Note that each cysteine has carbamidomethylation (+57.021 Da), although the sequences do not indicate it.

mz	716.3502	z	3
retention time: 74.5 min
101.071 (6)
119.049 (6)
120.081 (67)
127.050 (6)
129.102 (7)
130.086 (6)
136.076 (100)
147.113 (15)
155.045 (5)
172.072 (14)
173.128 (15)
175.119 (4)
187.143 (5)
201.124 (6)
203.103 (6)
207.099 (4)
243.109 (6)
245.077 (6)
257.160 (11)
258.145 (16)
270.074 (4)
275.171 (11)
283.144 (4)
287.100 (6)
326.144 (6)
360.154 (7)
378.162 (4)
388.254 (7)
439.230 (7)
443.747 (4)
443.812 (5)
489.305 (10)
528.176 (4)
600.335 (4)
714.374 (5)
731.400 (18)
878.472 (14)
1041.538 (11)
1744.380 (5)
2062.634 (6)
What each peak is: 147.113 (y1 +K), 275.171 (y2 +Q), 388.254 (y3 +I), 489.305 (y4 +T), 731.400 (y6 +NQ), 878.472 (y7 +F), 1041.538 (y8 +Y), 172.072 (b2 +GN), 287.100 (b3 +D), 129.102 (y1-H2O), 130.086 (y1-NH3), 257.160 (y2-H2O), 258.145 (y2-NH3), 600.335 (y5-NH3), 714.374 (y6-NH3), 155.045 (b2-NH3), 270.074 (b3-NH3), 173.128 (LS-CO internal), 201.124 (LS internal), 243.109 (NQ internal), 245.077 (DE internal), 101.071 (imm(Q)), 120.081 (imm(F)), 136.076 (imm(Y))
Best hit: GNDEFTELSIYFNQTIQK
Reliability: 99%
Mods: none
Formula: C96H143N23O33
Theoretical neutral mass: 2146.0219 Da
Precursor mass error: +3.2 ppm
Bond coverage: 9 of 17
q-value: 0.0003
Protein: HAMP domain protein (TPHV1_140040, A0A0B7GU88)
Residues: 268-285
Order not shown by the fragments: G1-N2, E4-I10, N13-Q14

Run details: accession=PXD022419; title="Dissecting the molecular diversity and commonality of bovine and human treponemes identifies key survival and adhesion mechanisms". Digested with trypsin. MS used: Q Exactive.